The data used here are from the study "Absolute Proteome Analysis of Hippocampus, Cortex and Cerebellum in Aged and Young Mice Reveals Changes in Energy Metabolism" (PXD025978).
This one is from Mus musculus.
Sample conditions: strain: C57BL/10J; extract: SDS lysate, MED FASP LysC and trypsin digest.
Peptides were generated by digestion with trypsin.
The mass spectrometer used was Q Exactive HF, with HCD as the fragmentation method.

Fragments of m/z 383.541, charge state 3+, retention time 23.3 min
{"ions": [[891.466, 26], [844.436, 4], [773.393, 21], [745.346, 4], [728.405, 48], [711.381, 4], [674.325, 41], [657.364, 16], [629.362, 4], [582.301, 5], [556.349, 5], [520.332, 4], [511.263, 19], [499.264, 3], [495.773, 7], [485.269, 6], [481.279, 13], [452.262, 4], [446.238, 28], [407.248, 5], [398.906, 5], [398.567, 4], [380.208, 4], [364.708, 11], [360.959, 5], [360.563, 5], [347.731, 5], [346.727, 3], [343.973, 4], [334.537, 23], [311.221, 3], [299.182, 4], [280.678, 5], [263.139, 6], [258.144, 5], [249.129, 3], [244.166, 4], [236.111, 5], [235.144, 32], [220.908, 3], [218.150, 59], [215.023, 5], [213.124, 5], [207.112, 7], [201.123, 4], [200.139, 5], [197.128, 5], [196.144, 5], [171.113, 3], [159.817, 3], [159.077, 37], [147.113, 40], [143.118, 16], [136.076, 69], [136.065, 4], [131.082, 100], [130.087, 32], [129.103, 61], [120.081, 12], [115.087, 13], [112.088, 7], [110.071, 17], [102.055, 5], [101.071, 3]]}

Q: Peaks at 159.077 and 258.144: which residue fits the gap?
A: gap=99.067; residue=valine (V); residue mass=99.068

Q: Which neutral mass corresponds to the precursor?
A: 1147.601 Da, the result of (m/z minus 1.00728) times 3.

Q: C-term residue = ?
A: The residue is lysine (K).

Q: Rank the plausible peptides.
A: SAVYAARPDAK
Confidence: very high, 99%
Lower-ranked matches: nothing close

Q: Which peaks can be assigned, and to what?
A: 147.11 (y(1)), 218.15 (y(2)), 657.36 (y(6)), 728.41 (y(7)), 364.71 (y(7)^2), 891.47 (y(8)), 446.24 (y(8)^2), 495.77 (y(9)^2), 159.08 (b(2)), 258.14 (b(3)), 129.10 (y(1)-H2O), 130.09 (y(1)-NH3), 200.14 (y(2)-H2O), 201.12 (y(2)-NH3), 711.38 (y(7)-NH3), 131.08 (a(2)), 143.12 (int(AV-CO)), 171.11 (int(AV)), 235.14 (int(VY-CO)), 263.14 (int(VY)), 299.18 (int(AAR)), 112.09 (R-NH3 immonium), 136.08 (Y immonium)

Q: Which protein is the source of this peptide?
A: Alpha-adducin (Add1, Q9QYC0), residues 225 to 235.

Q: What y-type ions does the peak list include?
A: y1, y2, y6, y7, y8 and y9.

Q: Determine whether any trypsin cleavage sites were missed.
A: None present.